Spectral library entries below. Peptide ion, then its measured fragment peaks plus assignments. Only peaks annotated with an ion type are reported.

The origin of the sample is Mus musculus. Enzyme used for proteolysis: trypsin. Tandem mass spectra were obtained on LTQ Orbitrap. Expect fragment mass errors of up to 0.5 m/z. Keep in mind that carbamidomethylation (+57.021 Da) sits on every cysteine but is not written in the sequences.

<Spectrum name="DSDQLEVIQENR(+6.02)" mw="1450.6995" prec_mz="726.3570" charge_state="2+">
<mzs>295.40 424.39 534.24 541.20 552.42 559.30 625.52 665.42 670.22 688.37 717.18 764.46 787.36 882.39 893.61 900.49 1006.62 1028.41 1157.69 1271.40</mzs>
<intensities>119 320 90 45 1000 301 52 927 93 299 503 680 499 196 583 708 195 237 239 114</intensities>
<ion>"y2" "y3" "y4-H2O" "b5-H2O" "y4" "b5" "y10²⁺" "y5" "b6-H2O" "b6" "prec-H2O²⁺" "y6" "b7" "b8-H2O" "y7" "b8" "y8" "b9" "b10" "b11"</ion>
</Spectrum>
Confidence: confident, 99%

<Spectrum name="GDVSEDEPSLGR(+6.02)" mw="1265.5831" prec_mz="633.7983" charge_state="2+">
<mzs>238.16 272.17 341.16 359.30 438.39 470.19 488.34 498.39 517.41 535.37 536.30 547.97 624.79 664.45 732.35 779.38 829.32 908.51 977.47 995.53 996.58 1011.46 1029.54 1086.46</mzs>
<intensities>175 43 61 39 38 56 157 29 31 1000 61 221 670 287 393 473 30 279 30 429 100 116 226 61</intensities>
<ion>"y2" "b3" "b4-H2O" "b4" "y4" "b5-H2O" "b5" "y9²⁺" "y5-H2O" "y5" "y5 M+1" "y10²⁺" "prec-H2O²⁺" "y6" "b7" "y7" "b8" "y8" "y9-H2O" "y9" "y9 M+1" "b10-H2O" "b10" "b11"</ion>
</Spectrum>
Confidence: confident, 99%